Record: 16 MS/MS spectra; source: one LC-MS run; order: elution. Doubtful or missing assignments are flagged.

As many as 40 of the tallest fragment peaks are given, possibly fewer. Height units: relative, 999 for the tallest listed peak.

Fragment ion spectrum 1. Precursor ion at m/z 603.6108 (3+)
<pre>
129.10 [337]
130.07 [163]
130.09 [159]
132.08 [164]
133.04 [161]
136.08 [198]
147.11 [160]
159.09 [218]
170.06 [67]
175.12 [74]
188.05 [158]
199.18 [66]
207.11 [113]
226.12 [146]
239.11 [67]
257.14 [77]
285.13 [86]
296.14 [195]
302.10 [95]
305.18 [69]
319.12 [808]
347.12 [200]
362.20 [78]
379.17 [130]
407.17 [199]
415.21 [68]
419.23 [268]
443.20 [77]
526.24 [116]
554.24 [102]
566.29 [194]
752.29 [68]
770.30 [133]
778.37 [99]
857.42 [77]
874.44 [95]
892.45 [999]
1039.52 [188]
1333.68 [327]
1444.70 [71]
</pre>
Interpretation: C(cam)WQGTHFPQTFGGGTK
Confidence in the match: 99%
Bond coverage: 8 of 15; Neutral mass: 1807.811 Da; Termini: one end was not made by the enzyme
Fragment ions:
ion	m/z
y1-H2O	129.10
y1-NH3	130.09
a1	133.04
y1	147.11
immonium W	159.09
PQ internal	226.12
TH internal	239.11
HF-CO internal	257.14
HF internal	285.13
GTH internal	296.14
y3	305.18
a2	319.12
b2	347.12
y4	362.20
y5	419.23
GTHF internal	443.20
y6	566.29
b6-H2O	752.29
b6	770.30
y8-NH3	778.37
y9-H2O	874.44
y9	892.45
y10	1039.52
y14-H2O	1444.70

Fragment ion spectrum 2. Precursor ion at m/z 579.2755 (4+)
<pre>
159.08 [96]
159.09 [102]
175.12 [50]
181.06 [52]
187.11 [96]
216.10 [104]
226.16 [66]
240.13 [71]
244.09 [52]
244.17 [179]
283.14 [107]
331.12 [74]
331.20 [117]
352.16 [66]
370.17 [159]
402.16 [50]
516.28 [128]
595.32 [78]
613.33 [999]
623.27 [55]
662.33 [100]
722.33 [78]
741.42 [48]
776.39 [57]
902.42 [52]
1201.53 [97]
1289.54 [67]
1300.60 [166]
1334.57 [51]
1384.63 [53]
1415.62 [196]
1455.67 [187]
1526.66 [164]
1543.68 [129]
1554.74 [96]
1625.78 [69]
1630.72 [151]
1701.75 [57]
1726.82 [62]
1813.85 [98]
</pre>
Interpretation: not identified
Neutral mass: 2313.073 Da

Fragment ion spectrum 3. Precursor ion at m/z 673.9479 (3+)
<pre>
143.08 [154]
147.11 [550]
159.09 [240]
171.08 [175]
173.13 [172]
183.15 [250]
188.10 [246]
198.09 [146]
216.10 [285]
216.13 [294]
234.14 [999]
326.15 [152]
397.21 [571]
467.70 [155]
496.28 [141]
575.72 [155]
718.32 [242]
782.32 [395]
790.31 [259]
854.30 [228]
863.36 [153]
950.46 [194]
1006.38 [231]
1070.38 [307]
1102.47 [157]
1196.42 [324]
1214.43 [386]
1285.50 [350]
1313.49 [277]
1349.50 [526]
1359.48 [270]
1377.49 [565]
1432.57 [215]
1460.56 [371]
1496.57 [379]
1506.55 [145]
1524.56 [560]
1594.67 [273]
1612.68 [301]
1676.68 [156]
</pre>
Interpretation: NTQPIM(ox)DTDGSYFVYSK with a calcium ion in place of two protons (+37.947 Da); the site is not settled
Confidence in the match: 85%
Runners-up: NTQP(ox)IMDTDGSYFVYSK + a calcium ion in place of two protons (+37.947 Da) (site open), probability 5%
Neutral mass: 2018.822 Da
Fragment ions (best match):
ion	m/z
y1	147.11
a2	188.10
b2-H2O	198.09
b2	216.10
y2-H2O	216.13
y2	234.14
b3-H2O	326.15
y3	397.21
y4	496.28
y8	950.46
b9-CH4SO	1006.38
b9	1070.38
b11-H2O	1196.42
b11	1214.43
b12-CH4SO	1313.49
a12	1349.50
b12-H2O	1359.48
b12	1377.49
b13-CH4SO	1460.56
a13	1496.57
b13-H2O	1506.55
b13	1524.56
y14-CH4SO	1612.68
y14	1676.68

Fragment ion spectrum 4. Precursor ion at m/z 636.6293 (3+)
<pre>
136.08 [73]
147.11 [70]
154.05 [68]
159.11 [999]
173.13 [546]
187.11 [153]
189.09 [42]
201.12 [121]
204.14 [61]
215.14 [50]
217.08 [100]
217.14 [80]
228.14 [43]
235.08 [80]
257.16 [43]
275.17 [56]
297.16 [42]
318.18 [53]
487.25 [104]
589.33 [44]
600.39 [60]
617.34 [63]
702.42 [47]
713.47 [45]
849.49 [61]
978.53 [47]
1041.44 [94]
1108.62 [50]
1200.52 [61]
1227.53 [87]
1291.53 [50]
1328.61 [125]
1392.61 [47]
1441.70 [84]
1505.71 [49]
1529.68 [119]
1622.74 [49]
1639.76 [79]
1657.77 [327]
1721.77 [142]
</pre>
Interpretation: SVSELPIM(ox)HQDWLNGK + a potassium ion in place of a proton (+37.956 Da) (site open)
Confidence in the match: 30%
Runners-up: SVSELPIMH(ox)QDWLNGK with a potassium ion in place of a proton (+37.956 Da) (unlocalised), probability 5%
Neutral mass: 1906.866 Da
Fragment ions (best match):
ion	m/z
y1	147.11
a2	159.11
b2	187.11
y2	204.14
y3	318.18
y5	617.34
y12	1505.71
y14-CH4SO	1657.77
y14	1721.77

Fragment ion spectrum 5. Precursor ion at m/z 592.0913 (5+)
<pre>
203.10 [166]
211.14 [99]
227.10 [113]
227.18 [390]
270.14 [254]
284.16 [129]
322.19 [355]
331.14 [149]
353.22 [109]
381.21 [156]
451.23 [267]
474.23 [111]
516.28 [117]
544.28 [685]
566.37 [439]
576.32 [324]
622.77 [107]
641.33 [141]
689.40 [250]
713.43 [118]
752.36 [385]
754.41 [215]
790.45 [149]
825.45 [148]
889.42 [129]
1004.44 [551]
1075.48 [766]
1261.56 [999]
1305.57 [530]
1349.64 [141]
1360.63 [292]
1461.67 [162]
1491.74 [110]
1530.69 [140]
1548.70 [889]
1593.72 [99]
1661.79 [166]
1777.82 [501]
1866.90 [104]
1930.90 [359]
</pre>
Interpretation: TTTAPSVYPLVPGC(cam)SDTSGSSVTLGC(cam)LVK selected as M+2
Confidence in the match: 60%
Neutral mass: 2955.420 Da (M+2 peak)
Fragment ions:
ion	m/z
b2	203.10
y5	576.32
y6	689.40
y7	790.45

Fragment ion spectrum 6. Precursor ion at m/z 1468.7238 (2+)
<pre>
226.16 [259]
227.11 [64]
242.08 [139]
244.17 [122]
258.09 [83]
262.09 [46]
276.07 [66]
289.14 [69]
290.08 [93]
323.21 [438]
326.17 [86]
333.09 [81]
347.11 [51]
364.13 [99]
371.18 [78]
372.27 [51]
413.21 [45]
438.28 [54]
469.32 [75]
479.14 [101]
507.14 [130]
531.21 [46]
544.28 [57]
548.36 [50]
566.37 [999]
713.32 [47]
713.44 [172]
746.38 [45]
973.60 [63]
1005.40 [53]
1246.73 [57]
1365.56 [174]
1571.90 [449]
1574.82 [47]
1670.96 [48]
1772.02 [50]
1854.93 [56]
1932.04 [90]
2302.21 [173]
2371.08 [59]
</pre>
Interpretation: DC(cam)GC(pam)KPC(cam)IC(cam)TVPEVSSVFIFPPKPK
Confidence in the match: 90%
Bond coverage: 15 of 24; Neutral mass: 2935.433 Da
Fragment ions:
ion	m/z
y2-H2O	226.16
PE internal	227.11
y2	244.17
PC(cam) internal	258.09
C(cam)T internal	262.09
b2	276.07
PPK internal	323.21
VPE internal	326.17
b3	333.09
PC(cam)I internal	371.18
y3	372.27
PEVS internal	413.21
y4	469.32
a4	479.14
b4	507.14
PC(cam)IC(cam) internal	531.21
y5	566.37
y6	713.44
y8	973.60
b8	1005.40
y11	1246.73
b11	1365.56
y14	1571.90
y15	1670.96
y16	1772.02
y17	1932.04
y20	2302.21
b20	2371.08

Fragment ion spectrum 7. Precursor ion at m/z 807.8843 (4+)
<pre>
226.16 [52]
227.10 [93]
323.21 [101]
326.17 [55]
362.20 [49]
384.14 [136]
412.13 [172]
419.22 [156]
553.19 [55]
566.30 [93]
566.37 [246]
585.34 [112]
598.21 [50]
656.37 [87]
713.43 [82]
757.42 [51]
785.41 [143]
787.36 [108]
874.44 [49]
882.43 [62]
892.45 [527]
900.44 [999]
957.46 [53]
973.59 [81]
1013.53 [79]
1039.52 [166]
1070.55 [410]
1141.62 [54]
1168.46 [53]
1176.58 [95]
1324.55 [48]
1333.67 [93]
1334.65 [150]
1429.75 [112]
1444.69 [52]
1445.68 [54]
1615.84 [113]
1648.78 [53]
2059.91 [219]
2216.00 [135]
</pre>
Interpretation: ISRVEAEDLGVYYCFQGSHFPYTFGGGTK
Confidence in the match: 90%
Bond coverage: 10 of 28; Neutral mass: 3227.508 Da
Fragment ions:
ion	m/z
y4	362.20
y5	419.22
y6	566.30
b5	585.34
b6	656.37
a7	757.42
b7	785.41
b8-H2O	882.43
b8	900.44
b9	1013.53
b10	1070.55
y18	2059.91
y20	2216.00

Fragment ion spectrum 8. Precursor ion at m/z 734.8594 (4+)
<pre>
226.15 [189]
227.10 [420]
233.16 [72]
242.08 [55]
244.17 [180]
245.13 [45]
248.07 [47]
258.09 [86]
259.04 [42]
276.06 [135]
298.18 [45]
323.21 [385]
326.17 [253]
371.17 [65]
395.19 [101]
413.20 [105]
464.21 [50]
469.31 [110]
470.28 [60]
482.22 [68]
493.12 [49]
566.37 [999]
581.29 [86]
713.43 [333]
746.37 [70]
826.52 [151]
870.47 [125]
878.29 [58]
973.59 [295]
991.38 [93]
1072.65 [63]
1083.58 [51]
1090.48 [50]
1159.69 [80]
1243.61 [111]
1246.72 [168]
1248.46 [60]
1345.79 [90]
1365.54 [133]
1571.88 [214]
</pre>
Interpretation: DC(cam)GC(cam)KPC(cam)IC(pam)TVPEVSSVFIFPPKPK
Confidence in the match: 75%
Neutral mass: 2935.408 Da
Fragment ions:
ion	m/z
y2-H2O	226.15
PE internal	227.10
y2	244.17
FP internal	245.13
a2	248.07
PC(cam) internal	258.09
b2	276.06
TVP internal	298.18
PPK internal	323.21
VPE internal	326.17
PC(cam)I internal	371.17
PEVS internal	413.20
y4	469.31
FPPK internal	470.28
b4	493.12
y5	566.37
y6	713.43
y7	826.52
b7	878.29
y8	973.59
b8	991.38
y9	1072.65
y10	1159.69
y11	1246.72
b10-H2O	1248.46
y12	1345.79
b11	1365.54
y14	1571.88

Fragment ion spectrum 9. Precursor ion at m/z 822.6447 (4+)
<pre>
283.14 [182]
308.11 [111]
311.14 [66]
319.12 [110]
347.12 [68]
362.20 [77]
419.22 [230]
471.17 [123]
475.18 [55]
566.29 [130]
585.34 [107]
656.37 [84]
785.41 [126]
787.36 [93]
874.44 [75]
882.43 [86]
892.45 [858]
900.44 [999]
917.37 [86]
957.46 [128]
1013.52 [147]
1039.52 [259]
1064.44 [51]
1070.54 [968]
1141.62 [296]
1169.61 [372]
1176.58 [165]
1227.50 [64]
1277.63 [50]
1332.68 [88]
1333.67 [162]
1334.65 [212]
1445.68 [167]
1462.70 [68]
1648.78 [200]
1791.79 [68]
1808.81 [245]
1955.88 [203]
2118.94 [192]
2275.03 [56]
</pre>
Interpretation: ISRVEAEDLGVYYC(cam)FQGSHFPYTFGGGTK selected as M+2
Confidence in the match: 85%
Bond coverage: 11 of 28; Neutral mass: 3286.550 Da (M+2 peak)
Fragment ions:
ion	m/z
C(cam)F internal	308.11
y4	362.20
y5	419.22
YC(cam)F internal	471.17
y6	566.29
b5	585.34
b6	656.37
b7	785.41
b8-H2O	882.43
b8	900.44
b9	1013.52
b10	1070.54
a11	1141.62
b11	1169.61
b12	1332.68
b12 M+1	1333.67

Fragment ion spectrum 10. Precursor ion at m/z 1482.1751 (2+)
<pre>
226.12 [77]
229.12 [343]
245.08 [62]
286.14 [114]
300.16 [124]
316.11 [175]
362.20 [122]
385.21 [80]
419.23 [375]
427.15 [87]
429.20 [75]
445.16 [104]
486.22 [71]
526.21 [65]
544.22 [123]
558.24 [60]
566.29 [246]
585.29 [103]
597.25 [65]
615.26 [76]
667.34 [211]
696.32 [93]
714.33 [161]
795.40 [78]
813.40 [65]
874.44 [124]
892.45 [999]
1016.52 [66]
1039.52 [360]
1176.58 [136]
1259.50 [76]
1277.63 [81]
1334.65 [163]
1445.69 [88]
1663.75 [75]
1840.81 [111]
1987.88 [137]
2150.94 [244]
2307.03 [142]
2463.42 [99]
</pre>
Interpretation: VEAEDLGVYYC(cam)W(ox)QGTHFPQTFGGGTK
Confidence in the match: 75%
Neutral mass: 2962.336 Da
Fragment ions:
ion	m/z
PQ internal	226.12
b2	229.12
ED internal	245.08
DLG internal	286.14
b3	300.16
AED internal	316.11
y4	362.20
DLGV internal	385.21
y5	419.23
b4	429.20
EAED internal	445.16
b5-H2O	526.21
b5	544.22
y6	566.29
y7	667.34
b7-H2O	696.32
b7	714.33
y8	795.40
b8	813.40
y9-H2O	874.44
y9	892.45
y10	1039.52
y11	1176.58
y12	1277.63
y13	1334.65
y14-NH3	1445.69
y17	1987.88
y18	2150.94
y20	2307.03

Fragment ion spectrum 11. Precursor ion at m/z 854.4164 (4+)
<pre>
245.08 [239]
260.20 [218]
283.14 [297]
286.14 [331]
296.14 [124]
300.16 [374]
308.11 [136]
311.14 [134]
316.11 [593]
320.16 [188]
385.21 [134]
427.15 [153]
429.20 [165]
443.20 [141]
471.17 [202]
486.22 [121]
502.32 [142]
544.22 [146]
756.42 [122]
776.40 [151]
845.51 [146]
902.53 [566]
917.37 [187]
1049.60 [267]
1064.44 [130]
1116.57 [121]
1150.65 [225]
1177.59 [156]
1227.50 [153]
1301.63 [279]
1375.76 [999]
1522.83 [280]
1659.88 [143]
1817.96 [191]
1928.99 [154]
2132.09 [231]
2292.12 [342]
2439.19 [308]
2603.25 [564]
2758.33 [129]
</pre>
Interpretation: VEAEDLGVYYC(cam)FQGSHFPYTFGGGTKLEIK selected as M+2
Confidence in the match: 90%
Bond coverage: 9 of 29; Neutral mass: 3413.636 Da (M+2 peak)
Fragment ions:
ion	m/z
y2	260.20
DLG internal	286.14
b3	300.16
AED internal	316.11
GVY internal	320.16
DLGV internal	385.21
b4	429.20
YC(cam)F internal	471.17
y4	502.32
b5	544.22
y8	845.51
y9	902.53
y10	1049.60
y11	1150.65

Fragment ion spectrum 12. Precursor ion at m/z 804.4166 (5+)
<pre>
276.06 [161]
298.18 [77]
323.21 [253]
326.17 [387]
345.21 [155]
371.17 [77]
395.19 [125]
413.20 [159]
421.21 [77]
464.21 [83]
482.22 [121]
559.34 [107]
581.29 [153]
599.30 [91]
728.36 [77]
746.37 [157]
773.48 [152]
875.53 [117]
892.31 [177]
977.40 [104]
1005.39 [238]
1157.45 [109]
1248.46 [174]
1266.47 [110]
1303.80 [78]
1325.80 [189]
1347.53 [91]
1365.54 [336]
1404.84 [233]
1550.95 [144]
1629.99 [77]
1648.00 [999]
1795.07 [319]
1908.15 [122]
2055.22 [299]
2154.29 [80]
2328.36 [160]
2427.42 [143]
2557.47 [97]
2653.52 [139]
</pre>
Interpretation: DC(cam)GC(pam)KPC(cam)IC(cam)TVPEVSSVFIFPPKPKDVLTITLTPK
Confidence in the match: 70%
Neutral mass: 4017.047 Da
Fragment ions:
ion	m/z
b2	276.06
TVP internal	298.18
PPK internal	323.21
VPE internal	326.17
y3	345.21
PC(cam)I internal	371.17
PEVS internal	413.20
SSVF internal	421.21
y5	559.34
PEVSSV internal	599.30
y7	773.48
b7	892.31
a8	977.40
b8	1005.39
b10-H2O	1248.46
b10	1266.47
y12	1325.80
b11-H2O	1347.53
b11	1365.54
y14	1550.95
y15-H2O	1629.99
y15	1648.00
y16	1795.07
y17	1908.15
y18	2055.22
y19	2154.29
y21	2328.36
y22	2427.42
y24	2653.52

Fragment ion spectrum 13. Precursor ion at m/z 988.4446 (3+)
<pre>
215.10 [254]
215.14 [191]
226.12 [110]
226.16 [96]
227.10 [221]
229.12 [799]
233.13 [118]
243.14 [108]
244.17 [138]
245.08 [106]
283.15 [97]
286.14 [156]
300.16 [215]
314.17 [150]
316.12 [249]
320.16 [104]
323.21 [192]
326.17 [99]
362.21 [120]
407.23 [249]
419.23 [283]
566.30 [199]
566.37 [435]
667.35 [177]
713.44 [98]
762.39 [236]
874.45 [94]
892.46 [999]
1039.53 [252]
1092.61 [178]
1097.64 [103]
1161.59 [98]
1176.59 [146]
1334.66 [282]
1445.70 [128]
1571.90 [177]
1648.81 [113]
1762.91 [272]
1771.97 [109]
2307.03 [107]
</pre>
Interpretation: unassigned
Neutral mass: 2962.312 Da

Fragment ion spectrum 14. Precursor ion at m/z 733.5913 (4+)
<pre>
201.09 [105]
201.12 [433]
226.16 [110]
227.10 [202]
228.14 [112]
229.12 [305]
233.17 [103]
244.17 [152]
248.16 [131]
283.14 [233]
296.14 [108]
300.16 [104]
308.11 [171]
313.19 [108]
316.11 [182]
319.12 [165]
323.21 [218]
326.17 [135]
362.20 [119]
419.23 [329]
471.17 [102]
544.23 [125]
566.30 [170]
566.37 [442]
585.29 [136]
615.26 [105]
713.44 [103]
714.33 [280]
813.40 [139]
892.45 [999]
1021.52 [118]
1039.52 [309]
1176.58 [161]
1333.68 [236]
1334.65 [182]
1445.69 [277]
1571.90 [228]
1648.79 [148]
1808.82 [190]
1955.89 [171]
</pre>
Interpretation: VEAEDLGVYYC(cam)FQGSHFPYTFGGGTK selected as M+2
Confidence in the match: 90%
Bond coverage: 9 of 25; Neutral mass: 2930.336 Da (M+2 peak)
Fragment ions:
ion	m/z
a2	201.12
b2	229.12
y2	248.16
b3	300.16
AED internal	316.11
y4	362.20
y5	419.23
YC(cam)F internal	471.17
b5	544.23
y6	566.30
b7	714.33
b8	813.40

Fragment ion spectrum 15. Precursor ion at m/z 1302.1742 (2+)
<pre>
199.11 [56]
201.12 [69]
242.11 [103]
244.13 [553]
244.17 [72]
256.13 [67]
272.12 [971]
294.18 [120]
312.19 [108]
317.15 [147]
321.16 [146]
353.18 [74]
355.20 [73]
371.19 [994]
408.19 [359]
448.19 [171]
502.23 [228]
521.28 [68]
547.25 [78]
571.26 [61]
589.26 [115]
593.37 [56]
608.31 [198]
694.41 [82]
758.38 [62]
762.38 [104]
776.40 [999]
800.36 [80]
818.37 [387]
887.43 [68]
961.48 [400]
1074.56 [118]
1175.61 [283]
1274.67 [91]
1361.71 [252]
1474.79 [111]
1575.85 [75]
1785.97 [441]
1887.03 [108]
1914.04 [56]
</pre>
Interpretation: GDVVMTQTPLTLSVTIGQPASISC(cam)K
Confidence in the match: 15%
Runners-up: MSQTVNLAIGAALRQAGPQKNC(cam)FK, probability 15%
Neutral mass: 2602.334 Da
Fragment ions (best match):
ion	m/z
a3	244.13
PAS internal	256.13
b3	272.12
TPL-H2O internal	294.18
TPL internal	312.19
b4-H2O	353.18
b4	371.19
SISC(cam) internal	448.19
b5	502.23
y7	762.38

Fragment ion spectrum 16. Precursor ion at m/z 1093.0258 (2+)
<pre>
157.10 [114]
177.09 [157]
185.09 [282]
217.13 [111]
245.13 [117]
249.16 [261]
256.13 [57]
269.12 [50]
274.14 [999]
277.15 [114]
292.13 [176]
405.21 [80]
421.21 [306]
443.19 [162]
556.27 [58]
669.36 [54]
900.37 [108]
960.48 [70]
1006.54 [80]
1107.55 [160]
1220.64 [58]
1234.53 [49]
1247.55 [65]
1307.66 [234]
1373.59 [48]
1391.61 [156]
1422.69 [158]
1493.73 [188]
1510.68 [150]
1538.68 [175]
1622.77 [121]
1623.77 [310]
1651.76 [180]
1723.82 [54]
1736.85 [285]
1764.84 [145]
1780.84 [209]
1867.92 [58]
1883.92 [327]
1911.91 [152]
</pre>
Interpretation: no confident match
Neutral mass: 2184.037 Da

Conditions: Proteins were cut into peptides with trypsin. Data acquired on Q Exactive.